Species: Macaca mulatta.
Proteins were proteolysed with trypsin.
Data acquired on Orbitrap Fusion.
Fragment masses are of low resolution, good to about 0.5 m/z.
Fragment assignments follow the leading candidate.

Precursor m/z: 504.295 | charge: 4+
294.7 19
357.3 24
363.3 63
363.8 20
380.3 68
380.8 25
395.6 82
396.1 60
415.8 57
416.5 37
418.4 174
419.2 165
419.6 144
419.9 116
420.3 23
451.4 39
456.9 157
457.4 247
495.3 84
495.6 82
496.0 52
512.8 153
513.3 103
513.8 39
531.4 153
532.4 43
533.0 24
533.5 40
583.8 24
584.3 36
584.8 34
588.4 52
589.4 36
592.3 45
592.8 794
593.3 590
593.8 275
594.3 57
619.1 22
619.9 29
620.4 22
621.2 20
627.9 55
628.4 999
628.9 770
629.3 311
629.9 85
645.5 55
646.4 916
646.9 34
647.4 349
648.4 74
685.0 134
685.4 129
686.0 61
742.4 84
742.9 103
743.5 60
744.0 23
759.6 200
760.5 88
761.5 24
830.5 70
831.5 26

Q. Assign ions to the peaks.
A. 451.4 is y1 +K[TMTpro] | 588.4 is y2 +H | 512.8 is y5++ +WLH | 592.8 is y6++ +C[Carbamidomethyl] | 628.4 is y7++ +A | 685.0 is y8++ +I | 742.4 is y9++ +D | 418.4 is b1 +[TMTpro]-L | 531.4 is b2 +L | 646.4 is b3 +D | 759.6 is b4 +I | 830.5 is b5 +A | 495.6 is y9+++ or b6++ | 532.4 is b2 13C | 760.5 is b4 13C | 831.5 is b5 13C

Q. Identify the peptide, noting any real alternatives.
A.
- [TMTpro]-LLDIAC[Carbamidomethyl]WLHHK[TMTpro]: confident

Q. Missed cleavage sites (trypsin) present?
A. No, none.

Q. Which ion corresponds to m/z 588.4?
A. m/z 588.4 represents y2, namely the last 2 residues (HK), charge 1+.

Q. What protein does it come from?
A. Cathepsin D (IFITM10, A0A5F7ZK31), residues 112 to 122; it is shared, with other genes numbering 1.